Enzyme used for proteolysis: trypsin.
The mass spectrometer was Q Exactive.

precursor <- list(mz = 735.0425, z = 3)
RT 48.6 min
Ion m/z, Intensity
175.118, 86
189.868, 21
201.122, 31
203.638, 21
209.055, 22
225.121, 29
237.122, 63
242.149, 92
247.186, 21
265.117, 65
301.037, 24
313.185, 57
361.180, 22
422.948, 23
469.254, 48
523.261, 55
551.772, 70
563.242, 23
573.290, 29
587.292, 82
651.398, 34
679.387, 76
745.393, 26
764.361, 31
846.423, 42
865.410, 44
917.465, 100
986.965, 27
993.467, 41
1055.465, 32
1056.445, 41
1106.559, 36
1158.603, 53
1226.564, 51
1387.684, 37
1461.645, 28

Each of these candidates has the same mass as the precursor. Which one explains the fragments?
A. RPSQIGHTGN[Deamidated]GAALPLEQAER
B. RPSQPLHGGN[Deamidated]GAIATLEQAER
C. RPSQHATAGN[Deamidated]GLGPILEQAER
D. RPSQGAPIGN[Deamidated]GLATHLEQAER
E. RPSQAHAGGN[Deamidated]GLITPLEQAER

B, peptide RPSQPLHGGN[Deamidated]GAIATLEQAER. Matched b and y fragment ions: 3 for A, 11 for B, 3 for C, 3 for D and 3 for E.

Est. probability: 95%
Labelled peaks:
y8 917.465
internal-GAI 242.149
y1 175.118
b12++ 587.292
b6 679.387
b11++ 551.772
internal-GAIA 313.185
b10++ 523.261
y11 1158.603
b4 469.254
y7 846.423
y14 1387.684
y6 745.393